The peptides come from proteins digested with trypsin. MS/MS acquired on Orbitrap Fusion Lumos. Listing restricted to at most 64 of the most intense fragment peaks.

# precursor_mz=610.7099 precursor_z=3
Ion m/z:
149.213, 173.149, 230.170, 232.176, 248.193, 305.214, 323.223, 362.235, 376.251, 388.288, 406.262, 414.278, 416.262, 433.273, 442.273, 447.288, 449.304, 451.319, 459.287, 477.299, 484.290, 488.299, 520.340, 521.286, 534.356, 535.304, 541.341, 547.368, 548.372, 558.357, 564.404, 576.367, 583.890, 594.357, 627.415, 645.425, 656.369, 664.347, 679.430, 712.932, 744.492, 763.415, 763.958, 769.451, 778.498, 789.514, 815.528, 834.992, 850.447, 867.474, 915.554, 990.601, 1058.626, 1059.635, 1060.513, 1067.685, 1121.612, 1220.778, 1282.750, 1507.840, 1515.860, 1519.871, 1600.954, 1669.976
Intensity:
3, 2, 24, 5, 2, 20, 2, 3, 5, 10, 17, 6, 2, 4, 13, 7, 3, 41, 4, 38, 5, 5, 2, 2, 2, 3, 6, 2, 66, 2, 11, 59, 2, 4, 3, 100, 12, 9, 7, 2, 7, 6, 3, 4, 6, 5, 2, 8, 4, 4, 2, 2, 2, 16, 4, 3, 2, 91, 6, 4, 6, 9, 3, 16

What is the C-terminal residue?
K, that is, lysine.

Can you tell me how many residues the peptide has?
Length: 8 residues.

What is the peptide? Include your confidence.
  [TMTpro]-TEEVSK[TMTpro]PK[TMTpro]	very high, 99%

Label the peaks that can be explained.
y2 (548.372); y1 (451.319); tag ion (305.214); b1 (406.262); b3 (664.347); b6 (1282.750); b4 (763.415); b5 (850.447); b2 (535.304); y7^2 (712.932); y5^2 (583.890); y4^2 (534.356)

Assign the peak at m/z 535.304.
The ion b2 accounts for m/z 535.304: the first 2 residues (TE), charge 1+.